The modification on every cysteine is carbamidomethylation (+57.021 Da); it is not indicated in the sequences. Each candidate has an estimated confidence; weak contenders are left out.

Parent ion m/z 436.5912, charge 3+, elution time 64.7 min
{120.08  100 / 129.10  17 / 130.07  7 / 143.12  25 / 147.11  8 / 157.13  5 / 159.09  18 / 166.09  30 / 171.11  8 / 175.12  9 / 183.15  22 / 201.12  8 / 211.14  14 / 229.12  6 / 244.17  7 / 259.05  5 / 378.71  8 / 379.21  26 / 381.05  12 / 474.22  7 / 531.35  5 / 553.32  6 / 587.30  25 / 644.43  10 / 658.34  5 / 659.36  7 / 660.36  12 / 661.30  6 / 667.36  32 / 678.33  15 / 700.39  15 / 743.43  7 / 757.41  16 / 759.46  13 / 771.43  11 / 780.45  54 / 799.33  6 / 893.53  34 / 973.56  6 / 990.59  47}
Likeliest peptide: GLFPLLNQHLR [very high]
PTMs: none | Molecular formula: C61H98N18O14 | Calculated monoisotopic mass: 1306.7510 Da | Bond coverage: 7 of 10 | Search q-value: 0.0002 | Measured neutral mass: 1306.752 Da | Specificity: one end was not made by the enzyme | Stretches of unproven order: G1-L2, Q8-L10
Assignments:
120.08  imm F
780.45  y6+
990.59  y8+
893.53  y7+
667.36  y5+
379.21  internal QHL
143.12  a2+
183.15  internal PL-CO
211.14  internal PL
175.12  y1+
171.11  b2+
553.32  y4+
973.56  y8-NH3+

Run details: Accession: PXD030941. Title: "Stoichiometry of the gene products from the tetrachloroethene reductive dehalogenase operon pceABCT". The digest was prepared with trypsin. Data were collected on Orbitrap Exploris 480.